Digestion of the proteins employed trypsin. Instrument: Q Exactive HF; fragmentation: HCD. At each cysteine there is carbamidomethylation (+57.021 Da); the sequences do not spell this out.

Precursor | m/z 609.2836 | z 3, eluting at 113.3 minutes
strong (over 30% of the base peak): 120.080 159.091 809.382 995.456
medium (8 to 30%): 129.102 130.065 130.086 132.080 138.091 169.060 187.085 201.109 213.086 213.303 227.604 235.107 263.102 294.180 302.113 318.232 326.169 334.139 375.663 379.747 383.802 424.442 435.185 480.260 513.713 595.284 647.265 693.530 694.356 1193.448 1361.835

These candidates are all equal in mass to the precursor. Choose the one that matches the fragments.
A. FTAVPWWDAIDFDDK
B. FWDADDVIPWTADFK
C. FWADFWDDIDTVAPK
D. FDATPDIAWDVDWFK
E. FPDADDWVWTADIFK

D fits best. Count of matched b and y ions: 0 for A, 1 for B, 0 for C, 10 for D and 1 for E.

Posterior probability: 0.99
Assigned peaks:
ion	m/z
Imm-F	120.08
y1-H2O	129.10
y1-NH3	130.09
Imm-W	159.09
PD internal	213.09
a2	235.11
b2	263.10
y2	294.18
WD internal	302.11
PDI internal	326.17
b3	334.14
b4	435.19
y3	480.26
y4	595.28
b6	647.27
y5	694.36
y6	809.38
y7	995.46